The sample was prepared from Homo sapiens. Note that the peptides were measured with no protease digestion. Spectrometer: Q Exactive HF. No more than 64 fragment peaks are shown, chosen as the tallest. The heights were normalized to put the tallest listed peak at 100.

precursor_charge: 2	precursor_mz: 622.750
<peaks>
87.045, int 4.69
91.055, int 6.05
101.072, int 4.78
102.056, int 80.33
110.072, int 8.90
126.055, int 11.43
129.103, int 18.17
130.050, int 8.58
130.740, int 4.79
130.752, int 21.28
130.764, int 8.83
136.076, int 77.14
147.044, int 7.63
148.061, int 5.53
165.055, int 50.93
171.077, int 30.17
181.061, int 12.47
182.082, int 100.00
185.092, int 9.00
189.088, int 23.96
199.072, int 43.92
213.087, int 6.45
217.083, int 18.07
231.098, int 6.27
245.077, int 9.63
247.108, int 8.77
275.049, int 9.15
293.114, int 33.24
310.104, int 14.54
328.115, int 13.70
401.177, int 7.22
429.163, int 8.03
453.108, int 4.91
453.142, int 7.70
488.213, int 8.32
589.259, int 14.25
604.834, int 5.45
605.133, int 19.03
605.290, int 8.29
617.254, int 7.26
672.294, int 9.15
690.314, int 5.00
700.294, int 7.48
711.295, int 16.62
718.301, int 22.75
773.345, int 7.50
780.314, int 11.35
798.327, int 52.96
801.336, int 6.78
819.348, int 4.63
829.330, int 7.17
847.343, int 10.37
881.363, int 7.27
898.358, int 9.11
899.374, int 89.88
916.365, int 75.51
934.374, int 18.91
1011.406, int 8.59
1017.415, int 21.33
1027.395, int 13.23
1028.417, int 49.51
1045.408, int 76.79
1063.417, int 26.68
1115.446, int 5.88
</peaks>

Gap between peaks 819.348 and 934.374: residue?
The gap amounts to 115.026; the matching residue is aspartate (D) at residue mass 115.027.

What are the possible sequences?
ESETSREDEY (prob. 99%)

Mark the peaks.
[(102.056, "a1"), (136.076, "Imm-Y"), (182.082, "y1"), (189.088, "a2"), (199.072, "b2-H2O"), (213.087, "internal ET-H2O"), (217.083, "b2"), (231.098, "internal ET"), (245.077, "internal ED"), (293.114, "y2-H2O"), (328.115, "b3-H2O"), (401.177, "b7-H2O++"), (429.163, "b4-H2O"), (488.213, "internal SRED"), (672.294, "b6-H2O"), (711.295, "y5"), (780.314, "y6-H2O"), (798.327, "y6"), (801.336, "b7-H2O"), (819.348, "b7"), (881.363, "y7-H2O"), (899.374, "y7"), (916.365, "b8-H2O"), (934.374, "b8"), (1028.417, "y8"), (1045.408, "b9-H2O"), (1063.417, "b9"), (1115.446, "y9")]

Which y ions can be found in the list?
y1, y5, y6, y7, y8 and y9.

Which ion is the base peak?
The ion y1 gives the peak at m/z 182.082; it corresponds to the last residue (Y), charge 1+.

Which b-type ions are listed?
b2, b7, b8 and b9.